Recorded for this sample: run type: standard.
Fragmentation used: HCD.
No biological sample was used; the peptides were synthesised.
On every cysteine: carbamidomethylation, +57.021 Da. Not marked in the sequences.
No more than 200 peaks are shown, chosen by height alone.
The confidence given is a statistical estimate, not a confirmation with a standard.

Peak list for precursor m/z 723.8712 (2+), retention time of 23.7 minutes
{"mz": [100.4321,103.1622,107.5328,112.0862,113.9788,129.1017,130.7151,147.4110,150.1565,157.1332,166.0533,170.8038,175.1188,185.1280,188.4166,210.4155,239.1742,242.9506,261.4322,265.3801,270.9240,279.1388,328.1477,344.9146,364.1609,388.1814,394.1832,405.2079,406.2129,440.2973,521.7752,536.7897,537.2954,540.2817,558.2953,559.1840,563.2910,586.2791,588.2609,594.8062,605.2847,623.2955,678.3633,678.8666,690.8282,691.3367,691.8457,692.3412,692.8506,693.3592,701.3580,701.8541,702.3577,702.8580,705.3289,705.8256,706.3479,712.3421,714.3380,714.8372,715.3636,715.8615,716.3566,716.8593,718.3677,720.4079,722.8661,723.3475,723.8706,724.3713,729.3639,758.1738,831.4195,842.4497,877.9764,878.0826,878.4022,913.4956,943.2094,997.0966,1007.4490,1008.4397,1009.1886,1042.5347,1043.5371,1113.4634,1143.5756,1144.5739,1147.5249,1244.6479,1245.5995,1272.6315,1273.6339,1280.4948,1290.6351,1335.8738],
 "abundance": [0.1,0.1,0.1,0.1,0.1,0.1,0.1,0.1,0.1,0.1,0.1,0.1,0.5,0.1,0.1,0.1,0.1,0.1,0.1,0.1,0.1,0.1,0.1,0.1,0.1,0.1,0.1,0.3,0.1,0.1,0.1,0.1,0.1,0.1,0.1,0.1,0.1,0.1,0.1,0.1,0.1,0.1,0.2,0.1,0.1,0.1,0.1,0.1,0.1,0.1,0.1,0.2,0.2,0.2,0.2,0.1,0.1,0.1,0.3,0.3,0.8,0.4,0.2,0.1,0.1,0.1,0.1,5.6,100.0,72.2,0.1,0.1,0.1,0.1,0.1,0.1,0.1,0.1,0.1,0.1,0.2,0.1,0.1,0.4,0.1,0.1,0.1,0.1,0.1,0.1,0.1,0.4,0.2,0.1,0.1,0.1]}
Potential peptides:
* ALVRECLAETER: 0.99
Modified residues: only the fixed ones
Theoretical neutral mass: 1445.7297 Da
Backbone bonds with an ion: 9 of 11
Neutral mass: 1445.728 Da
Fragment matches: 723.8706 -> precursor(2+), 724.3713 -> precursor(2+) iso1, 715.3636 -> precursor-17(2+), 175.1188 -> y1, 1042.5347 -> b9, 715.8615 -> precursor-17(2+) iso1, 1272.6315 -> b11, 405.2079 -> y3, 1273.6339 -> b11 iso1, 716.3566 -> precursor-17(2+) iso2, 1007.4490 -> y8, 1043.5371 -> b9 iso1, 878.4022 -> y7, 913.4956 -> b8, 388.1814 -> y3-17, 1245.5995 -> y10-17, 718.3677 -> y6, 842.4497 -> b7, 605.2847 -> y5, 623.2955 -> y10-17(2+), 185.1280 -> b2, 1143.5756 -> b10, 716.8593 -> precursor-17(2+) iso3, 729.3639 -> b6, 440.2973 -> b4, 701.3580 -> y6-17, 1144.5739 -> b10 iso1, 157.1332 -> a2, 406.2129 -> y3 iso1, 563.2910 -> b10-18(2+), 712.3421 -> b6-17, 521.7752 -> b9(2+), 588.2609 -> y5-17, 112.0862 -> R-17 immonium